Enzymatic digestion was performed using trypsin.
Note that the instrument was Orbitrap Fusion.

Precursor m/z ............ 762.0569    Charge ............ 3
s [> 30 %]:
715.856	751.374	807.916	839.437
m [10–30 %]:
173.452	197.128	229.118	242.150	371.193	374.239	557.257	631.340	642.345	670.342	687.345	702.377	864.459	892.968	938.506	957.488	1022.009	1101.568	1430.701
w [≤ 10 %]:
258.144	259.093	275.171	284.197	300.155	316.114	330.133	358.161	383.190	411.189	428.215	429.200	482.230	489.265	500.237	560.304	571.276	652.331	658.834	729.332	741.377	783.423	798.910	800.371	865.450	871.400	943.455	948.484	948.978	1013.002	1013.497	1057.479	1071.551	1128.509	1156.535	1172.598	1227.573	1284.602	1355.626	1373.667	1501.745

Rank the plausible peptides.
AAVEEGIIAGGGSAYVHAAADVQK
Certainty: secure, 99%

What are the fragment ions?
- y2, 275.171
- y3, 374.239
- y4, 489.265
- y5, 560.304
- y6, 631.340
- y7, 702.377
- y8, 839.437
- y9, 938.506
- y10, 1101.568
- y11, 1172.598
- y13++, 658.834
- y14++, 687.345
- y15, 1430.701
- y15++, 715.856
- y16, 1501.745
- y16++, 751.374
- y17++, 807.916
- y18++, 864.459
- y19++, 892.968
- y20++, 957.488
- y21++, 1022.009
- y22++, 1071.551
- b3, 242.150
- b4, 371.193
- b5, 500.237
- b6, 557.257
- b7, 670.342
- b8, 783.423
- y2-NH3, 258.144
- y17-H2O++, 798.910
- y20-H2O++, 948.484
- y20-NH3++, 948.978
- y21-H2O++, 1013.002
- y21-NH3++, 1013.497
- b5-H2O, 482.230
- b7-H2O, 652.331
- a7, 642.345
- internal VE, 229.118
- internal EE, 259.093
- internal GII, 284.197
- internal AVE, 300.155
- internal EEG, 316.114
- internal VEE, 358.161
- internal AVEE, 429.200